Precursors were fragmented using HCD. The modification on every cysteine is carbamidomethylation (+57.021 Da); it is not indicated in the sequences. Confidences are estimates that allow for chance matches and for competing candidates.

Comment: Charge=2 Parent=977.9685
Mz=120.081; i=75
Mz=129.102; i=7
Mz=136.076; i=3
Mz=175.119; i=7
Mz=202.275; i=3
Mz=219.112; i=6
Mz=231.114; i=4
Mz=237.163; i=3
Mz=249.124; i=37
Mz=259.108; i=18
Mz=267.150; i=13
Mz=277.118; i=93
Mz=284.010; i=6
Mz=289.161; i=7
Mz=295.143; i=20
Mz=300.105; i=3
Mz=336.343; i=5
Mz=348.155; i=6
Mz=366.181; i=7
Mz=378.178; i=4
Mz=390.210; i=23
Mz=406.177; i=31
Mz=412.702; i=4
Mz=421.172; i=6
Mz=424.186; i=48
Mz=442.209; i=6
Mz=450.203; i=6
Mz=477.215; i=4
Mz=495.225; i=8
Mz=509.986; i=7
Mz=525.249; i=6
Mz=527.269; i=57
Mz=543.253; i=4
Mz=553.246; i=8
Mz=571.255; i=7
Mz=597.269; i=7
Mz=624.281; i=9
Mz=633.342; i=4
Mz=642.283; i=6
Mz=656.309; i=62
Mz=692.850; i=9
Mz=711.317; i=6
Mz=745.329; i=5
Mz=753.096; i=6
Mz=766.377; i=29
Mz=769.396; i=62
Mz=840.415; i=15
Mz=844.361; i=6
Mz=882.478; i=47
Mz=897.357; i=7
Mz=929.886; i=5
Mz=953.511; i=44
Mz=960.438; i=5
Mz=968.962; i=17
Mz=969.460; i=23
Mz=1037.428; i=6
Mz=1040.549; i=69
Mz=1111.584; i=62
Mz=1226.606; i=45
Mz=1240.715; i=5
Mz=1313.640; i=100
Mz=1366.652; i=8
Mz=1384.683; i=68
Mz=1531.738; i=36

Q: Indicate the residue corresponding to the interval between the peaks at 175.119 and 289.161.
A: The gap is 114.042, which matches asparagine (N), residue mass 114.043.

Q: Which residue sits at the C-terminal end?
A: The residue is arginine (R).

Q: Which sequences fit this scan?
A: EFFFASDASAIIEHTNR [almost certain]

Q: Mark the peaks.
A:
ion	m/z
y1	175.119
y2	289.161
y3	390.210
y4	527.269
y5	656.309
y6	769.396
y7	882.478
y8	953.511
y9	1040.549
y10	1111.584
y11	1226.606
y12	1313.640
y13	1384.683
y13++	692.850
y14	1531.738
y14++	766.377
b2	277.118
b3	424.186
b4	571.255
b5	642.283
b7	844.361
b2-H2O	259.108
b3-H2O	406.177
b4-H2O	553.246
b5-H2O	624.281
b6-H2O	711.317
a2	249.124
precursor-H2O++	968.962
precursor-NH3++	969.460
internal-FA	219.112
internal-FF-CO	267.150
internal-FF	295.143
internal-FFA	366.181
internal-FASD	421.172
internal-FFF	442.209
immonium F	120.081

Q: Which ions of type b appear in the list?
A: b2, b3, b4, b5 and b7.

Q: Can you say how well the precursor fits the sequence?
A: The error is +0.2 ppm relative to the theoretical m/z of 977.9683.